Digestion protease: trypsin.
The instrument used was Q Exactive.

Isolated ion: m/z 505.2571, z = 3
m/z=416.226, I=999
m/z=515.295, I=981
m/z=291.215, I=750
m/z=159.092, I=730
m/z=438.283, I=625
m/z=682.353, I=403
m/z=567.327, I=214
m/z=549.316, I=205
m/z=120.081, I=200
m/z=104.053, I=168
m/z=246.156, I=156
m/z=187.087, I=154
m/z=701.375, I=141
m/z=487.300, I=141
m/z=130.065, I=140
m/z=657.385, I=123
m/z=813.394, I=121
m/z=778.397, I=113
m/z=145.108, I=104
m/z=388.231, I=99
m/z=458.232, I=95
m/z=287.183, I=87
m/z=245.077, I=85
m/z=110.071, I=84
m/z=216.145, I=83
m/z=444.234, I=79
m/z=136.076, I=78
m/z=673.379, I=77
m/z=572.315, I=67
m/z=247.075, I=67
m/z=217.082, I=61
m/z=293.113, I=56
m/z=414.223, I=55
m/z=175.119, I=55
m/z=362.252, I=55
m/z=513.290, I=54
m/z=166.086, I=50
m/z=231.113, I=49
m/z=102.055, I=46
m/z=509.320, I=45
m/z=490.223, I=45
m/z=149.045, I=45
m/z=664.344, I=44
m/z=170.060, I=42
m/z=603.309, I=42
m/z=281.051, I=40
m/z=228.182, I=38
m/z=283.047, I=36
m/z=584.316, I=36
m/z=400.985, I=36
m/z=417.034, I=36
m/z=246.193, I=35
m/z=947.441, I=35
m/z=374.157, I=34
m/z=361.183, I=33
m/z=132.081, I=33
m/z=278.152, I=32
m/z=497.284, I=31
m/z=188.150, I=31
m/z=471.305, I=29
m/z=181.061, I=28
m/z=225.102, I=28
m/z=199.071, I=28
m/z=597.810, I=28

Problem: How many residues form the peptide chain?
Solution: 10 amino acid residues.

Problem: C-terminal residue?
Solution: Lysine [K].

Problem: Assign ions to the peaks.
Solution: 102.055 (immonium E), 104.053 (immonium M), 120.081 (immonium F), 145.108 (tag ion), 159.092 (immonium W), 188.150 (a1+), 216.145 (b1+), 217.082 (int. DE-CO), 245.077 (int. DE), 247.075 (int. MD), 287.183 (b2+), 291.215 (y1+), 388.231 (a3+), 416.226 (b3+), 438.283 (y2+), 487.300 (a4+), 497.284 (b4-H2O+), 515.295 (b4+), 549.316 (y3-H2O+), 567.327 (y3+), 664.344 (y4-H2O+), 673.379 (a5+), 682.353 (y4+), 701.375 (b5+), 813.394 (y5+), 947.441 (b7+)

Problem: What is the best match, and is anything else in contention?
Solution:
1. [iTRAQ4plex]-AAEVWMDEFK[iTRAQ4plex] (very strong, 99%)

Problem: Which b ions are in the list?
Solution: b1, b2, b3, b4, b5 and b7.

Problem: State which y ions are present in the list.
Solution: y1, y2, y3, y4 and y5.

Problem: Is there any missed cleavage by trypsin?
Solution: Missed sites: 0.

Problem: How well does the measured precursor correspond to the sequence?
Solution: Calculation gives m/z 505.2582, hence an error of -2.1 ppm.